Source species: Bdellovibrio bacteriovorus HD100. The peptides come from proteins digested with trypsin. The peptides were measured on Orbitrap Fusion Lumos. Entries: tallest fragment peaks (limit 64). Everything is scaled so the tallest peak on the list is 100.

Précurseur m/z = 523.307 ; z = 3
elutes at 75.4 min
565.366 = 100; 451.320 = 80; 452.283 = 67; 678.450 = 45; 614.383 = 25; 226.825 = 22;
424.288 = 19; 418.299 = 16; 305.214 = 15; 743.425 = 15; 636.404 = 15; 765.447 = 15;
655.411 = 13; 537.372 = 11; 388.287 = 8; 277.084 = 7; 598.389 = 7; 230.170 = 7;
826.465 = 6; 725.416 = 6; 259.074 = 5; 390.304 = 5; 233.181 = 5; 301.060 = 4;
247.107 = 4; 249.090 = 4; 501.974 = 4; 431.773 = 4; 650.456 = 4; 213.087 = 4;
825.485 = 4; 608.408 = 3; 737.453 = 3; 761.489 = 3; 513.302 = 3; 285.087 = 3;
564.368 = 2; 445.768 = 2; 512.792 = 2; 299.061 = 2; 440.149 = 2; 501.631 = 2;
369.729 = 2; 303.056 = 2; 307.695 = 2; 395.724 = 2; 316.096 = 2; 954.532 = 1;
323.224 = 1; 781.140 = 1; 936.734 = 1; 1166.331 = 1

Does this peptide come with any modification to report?
Yes, specifically a TMTpro tag on the N-terminus, oxidation on M4 and a TMTpro tag on K7.

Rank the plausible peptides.
(tmtpro)-FIIM(ox)EYK(tmtpro)
Probability: 99%

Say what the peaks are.
249.090 int(M(ox)E-CO)
259.074 int(M(ox)E-H2O)
277.084 int(M(ox)E)
305.214 intact tag
307.695 y2^2+
424.288 a1
440.149 int(M(ox)EY)
451.320 y1
452.283 b1
501.974 parent-CH4SO^3+
537.372 a2
565.366 b2
614.383 y2
650.456 a3
678.450 b3
725.416 y3-H2O
743.425 y3
761.489 b4-CH4SO
825.485 b4
826.465 y4-CH4SO
954.532 b5